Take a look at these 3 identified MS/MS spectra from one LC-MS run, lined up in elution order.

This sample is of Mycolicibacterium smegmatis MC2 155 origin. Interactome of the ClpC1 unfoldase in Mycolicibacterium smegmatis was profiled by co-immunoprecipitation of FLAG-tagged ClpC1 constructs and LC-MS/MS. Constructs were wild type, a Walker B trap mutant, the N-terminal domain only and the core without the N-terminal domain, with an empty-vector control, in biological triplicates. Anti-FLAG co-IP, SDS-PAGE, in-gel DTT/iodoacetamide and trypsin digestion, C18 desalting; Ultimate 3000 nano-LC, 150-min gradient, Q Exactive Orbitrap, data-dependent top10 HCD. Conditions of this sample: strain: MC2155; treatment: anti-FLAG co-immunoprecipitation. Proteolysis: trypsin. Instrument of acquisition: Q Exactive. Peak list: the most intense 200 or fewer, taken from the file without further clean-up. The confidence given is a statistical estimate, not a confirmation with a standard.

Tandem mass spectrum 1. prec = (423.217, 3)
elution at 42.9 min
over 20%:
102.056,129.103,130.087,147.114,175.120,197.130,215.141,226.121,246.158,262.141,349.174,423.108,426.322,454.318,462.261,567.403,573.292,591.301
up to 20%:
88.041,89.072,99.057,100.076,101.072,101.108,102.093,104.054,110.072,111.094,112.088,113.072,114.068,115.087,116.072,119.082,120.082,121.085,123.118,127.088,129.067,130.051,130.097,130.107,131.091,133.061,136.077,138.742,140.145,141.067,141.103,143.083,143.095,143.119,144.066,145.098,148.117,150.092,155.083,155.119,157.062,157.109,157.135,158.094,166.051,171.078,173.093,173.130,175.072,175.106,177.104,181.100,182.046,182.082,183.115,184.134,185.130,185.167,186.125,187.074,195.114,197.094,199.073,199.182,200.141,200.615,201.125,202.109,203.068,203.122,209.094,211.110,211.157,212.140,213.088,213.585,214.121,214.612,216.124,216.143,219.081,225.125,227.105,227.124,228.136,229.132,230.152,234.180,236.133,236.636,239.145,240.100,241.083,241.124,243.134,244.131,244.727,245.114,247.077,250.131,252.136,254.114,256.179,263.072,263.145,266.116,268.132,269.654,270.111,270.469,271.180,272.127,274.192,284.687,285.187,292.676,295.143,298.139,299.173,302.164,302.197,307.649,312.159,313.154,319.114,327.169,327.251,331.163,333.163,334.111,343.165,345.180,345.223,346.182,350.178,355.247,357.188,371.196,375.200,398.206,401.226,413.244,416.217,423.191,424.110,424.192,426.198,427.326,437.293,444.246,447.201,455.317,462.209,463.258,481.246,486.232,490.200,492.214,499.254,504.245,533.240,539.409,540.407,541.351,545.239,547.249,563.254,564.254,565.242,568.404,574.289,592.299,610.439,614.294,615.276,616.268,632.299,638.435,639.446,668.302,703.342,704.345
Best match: TKDM(+15.99)ALELSDK via the M+1 peak
Probability correct: 99%
Alternatives: none
Modified residues: oxidation on M4
Formula: C52H91N13O21S
Monoisotopic mass: 1265.6173 Da
Bond coverage: 9 of 10
Neutral mass: 1266.629 Da (M+1 peak)
Residues whose order the peaks leave open: T1-K2
Assignments: {"88.041": "imm D", "101.108": "imm K", "102.056": "imm E", "104.054": "imm M", "129.103": "y1-H2O", "130.087": "y1-NH3", "131.091": "y1-NH3 M+1", "147.114": "y1", "148.117": "y1 M+1", "173.093": "b3²⁺", "212.140": "b2-H2O", "230.152": "b2", "244.131": "y2-H2O", "245.114": "y2-NH3", "262.141": "y2", "263.145": "y2 M+1", "327.169": "b3-H2O", "331.163": "y3-H2O", "334.111": "int(DM(+15.99)A)", "345.180": "b3", "346.182": "b3 M+1", "349.174": "y3", "350.178": "y3 M+1", "444.246": "y4-H2O", "462.261": "y4", "492.214": "b4", "499.254": "b5-CH4SO", "545.239": "b5-H2O", "563.254": "b5", "564.254": "b5 M+1", "573.292": "y5-H2O", "591.301": "y5", "592.299": "y5 M+1"}

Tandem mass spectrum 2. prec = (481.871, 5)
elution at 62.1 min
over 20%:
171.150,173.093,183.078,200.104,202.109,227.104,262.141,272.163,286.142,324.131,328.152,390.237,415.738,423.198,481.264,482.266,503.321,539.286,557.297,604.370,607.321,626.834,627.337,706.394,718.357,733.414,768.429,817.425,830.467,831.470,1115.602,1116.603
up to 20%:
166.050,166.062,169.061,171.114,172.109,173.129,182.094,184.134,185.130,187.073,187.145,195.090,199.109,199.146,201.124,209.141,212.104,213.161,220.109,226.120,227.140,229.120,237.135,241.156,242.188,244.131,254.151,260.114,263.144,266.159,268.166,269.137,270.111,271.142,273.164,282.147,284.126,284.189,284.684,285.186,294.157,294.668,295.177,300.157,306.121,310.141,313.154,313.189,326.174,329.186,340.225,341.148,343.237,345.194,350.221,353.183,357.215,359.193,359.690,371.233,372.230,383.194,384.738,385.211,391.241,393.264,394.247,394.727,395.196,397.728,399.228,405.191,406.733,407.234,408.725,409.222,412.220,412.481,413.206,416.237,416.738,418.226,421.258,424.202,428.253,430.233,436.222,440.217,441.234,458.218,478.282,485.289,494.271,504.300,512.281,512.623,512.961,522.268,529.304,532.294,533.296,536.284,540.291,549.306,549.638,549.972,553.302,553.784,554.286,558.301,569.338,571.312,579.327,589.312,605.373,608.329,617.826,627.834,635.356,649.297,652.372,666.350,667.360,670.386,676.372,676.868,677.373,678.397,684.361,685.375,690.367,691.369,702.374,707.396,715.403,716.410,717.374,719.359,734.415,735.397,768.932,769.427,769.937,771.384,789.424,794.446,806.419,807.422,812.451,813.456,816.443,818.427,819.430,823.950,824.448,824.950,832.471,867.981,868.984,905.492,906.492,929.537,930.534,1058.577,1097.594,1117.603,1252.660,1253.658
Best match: TAVVEGLAQAIVHGEVPETLKDK via the M+1 peak
Probability correct: 99%
Alternatives: none
Modified residues: none
Formula: C106H178N28O35
Monoisotopic mass: 2403.3009 Da
Bond coverage: 17 of 22
Neutral mass: 2404.319 Da (M+1 peak)
Residues whose order the peaks leave open: T1-A2, E5-G6, A8-Q9, A10-I11, D22-K23
Assignments: {"169.061": "int(EG-H2O)", "171.114": "int(AV)", "171.150": "int(VV-CO)", "172.109": "int(AQ-CO)", "173.093": "b2", "185.130": "int(LA)", "187.073": "int(EG)", "195.090": "int(HG)", "199.109": "int(PE-CO)", "199.146": "int(VV)", "200.104": "int(AQ)", "201.124": "int(VE-CO)", "209.141": "int(VH-CO)", "213.161": "int(IV)", "227.104": "int(PE)", "229.120": "int(VE)", "237.135": "int(VH)", "242.188": "int(LK)", "244.131": "y2-H2O", "254.151": "b3-H2O", "262.141": "y2", "263.144": "y2 M+1", "271.142": "int(AQA)", "272.163": "b3", "273.164": "b3 M+1", "282.147": "int(EGL-H2O)", "286.142": "int(VEG)", "294.157": "int(VHG)", "300.157": "int(EGL)", "306.121": "int(HGE-H2O)", "310.141": "int(PET-H2O)", "313.189": "int(LAQ)", "324.131": "int(HGE)", "326.174": "int(EVP)", "328.152": "int(PET)", "343.237": "a4", "350.221": "int(IVH)", "357.215": "int(LKD)", "371.233": "b4", "372.230": "y3-H2O", "383.194": "int(GEVP)", "385.211": "int(VVEG)", "390.237": "y3", "391.241": "y3 M+1", "399.228": "int(AVVE)", "406.733": "y7-H2O²⁺", "407.234": "y7-H2O²⁺ M+1", "415.738": "y7²⁺", "416.237": "y7²⁺ M+1", "416.738": "y7²⁺ M+2", "418.226": "y11³⁺", "421.258": "int(AIVH)", "423.198": "int(VHGE)", "424.202": "int(VHGE) M+1", "441.234": "int(PETL)", "503.321": "y4", "512.623": "y14³⁺", "512.961": "y14³⁺ M+1", "529.304": "a6", "539.286": "b6-H2O", "540.291": "b6-H2O M+1", "557.297": "b6", "558.301": "b6 M+1", "604.370": "y5", "605.373": "y5 M+1", "617.826": "y11-H2O²⁺", "626.834": "y11²⁺", "627.337": "y11²⁺ M+1", "627.834": "y11²⁺ M+2", "652.372": "b7-H2O", "670.386": "b7", "676.372": "y12²⁺", "676.868": "y12²⁺ M+1", "677.373": "y12²⁺ M+2", "684.361": "int(PETLKD)", "715.403": "y6-H2O", "716.410": "y6-H2O M+1", "733.414": "y6", "734.415": "y6 M+1", "768.429": "y14²⁺", "768.932": "y14²⁺ M+1", "769.427": "y14²⁺ M+2", "812.451": "y7-H2O", "813.456": "y7-H2O M+1", "823.950": "y15-NH3²⁺", "824.448": "y15-NH3²⁺ M+1", "824.950": "y15-NH3²⁺ M+2", "830.467": "y7", "831.470": "y7 M+1", "832.471": "y7 M+2", "867.981": "y16²⁺", "929.537": "y8", "930.534": "y8 M+1", "1058.577": "y9", "1097.594": "y10-H2O", "1115.602": "y10", "1116.603": "y10 M+1", "1117.603": "y10 M+2", "1252.660": "y11", "1253.658": "y11 M+1"}

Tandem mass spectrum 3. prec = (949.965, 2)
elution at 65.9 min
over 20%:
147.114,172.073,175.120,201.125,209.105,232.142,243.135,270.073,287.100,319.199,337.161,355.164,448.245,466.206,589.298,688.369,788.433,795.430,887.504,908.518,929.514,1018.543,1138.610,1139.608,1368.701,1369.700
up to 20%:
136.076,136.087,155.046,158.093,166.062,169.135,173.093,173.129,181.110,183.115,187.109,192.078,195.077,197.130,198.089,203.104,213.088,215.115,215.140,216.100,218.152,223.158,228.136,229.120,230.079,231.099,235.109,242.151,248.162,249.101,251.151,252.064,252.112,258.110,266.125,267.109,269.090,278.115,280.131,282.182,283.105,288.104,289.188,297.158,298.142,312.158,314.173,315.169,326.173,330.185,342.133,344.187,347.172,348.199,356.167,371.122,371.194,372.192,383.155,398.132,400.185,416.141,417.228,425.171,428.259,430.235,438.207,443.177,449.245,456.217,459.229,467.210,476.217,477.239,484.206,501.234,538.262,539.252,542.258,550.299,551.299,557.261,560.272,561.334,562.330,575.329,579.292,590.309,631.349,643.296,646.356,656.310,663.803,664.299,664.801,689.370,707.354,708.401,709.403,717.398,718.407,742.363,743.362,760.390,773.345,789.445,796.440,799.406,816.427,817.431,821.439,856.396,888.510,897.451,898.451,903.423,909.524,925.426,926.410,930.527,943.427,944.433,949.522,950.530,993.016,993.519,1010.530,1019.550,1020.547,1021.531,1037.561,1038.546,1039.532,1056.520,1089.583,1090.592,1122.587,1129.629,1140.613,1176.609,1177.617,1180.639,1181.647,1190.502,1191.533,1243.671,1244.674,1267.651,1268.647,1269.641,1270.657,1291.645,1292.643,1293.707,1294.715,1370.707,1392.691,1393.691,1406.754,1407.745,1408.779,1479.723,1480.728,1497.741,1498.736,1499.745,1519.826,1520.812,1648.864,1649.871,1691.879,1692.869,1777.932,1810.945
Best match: GNDLETETELSFLEATK via the M+2 peak
Probability correct: 99%
Alternatives: none
Modified residues: none
Formula: C81H129N19O33
Monoisotopic mass: 1895.9000 Da
Bond coverage: 15 of 16
Neutral mass: 1897.915 Da (M+2 peak)
Residues whose order the peaks leave open: G1-N2
Assignments: {"147.114": "y1", "155.046": "b2-NH3", "172.073": "b2", "248.162": "y2", "269.090": "b3-H2O", "270.073": "b3-NH3", "287.100": "b3", "288.104": "b3 M+1", "314.173": "int(LEA)", "319.199": "y3", "326.173": "int(LET-H2O)", "344.187": "int(LET)", "372.192": "a4", "383.155": "b4-NH3", "400.185": "b4", "430.235": "y4-H2O", "448.245": "y4", "449.245": "y4 M+1", "477.239": "int(ELSF)", "561.334": "y5", "708.401": "y6", "709.403": "y6 M+1", "795.430": "y7", "796.440": "y7 M+1", "908.518": "y8", "909.524": "y8 M+1", "1037.561": "y9", "1138.610": "y10", "1139.608": "y10 M+1", "1140.613": "y10 M+2", "1267.651": "y11", "1268.647": "y11 M+1", "1269.641": "y11 M+2", "1368.701": "y12", "1369.700": "y12 M+1", "1370.707": "y12 M+2", "1479.723": "y13-H2O", "1480.728": "y13-H2O M+1", "1497.741": "y13", "1498.736": "y13 M+1", "1499.745": "y13 M+2"}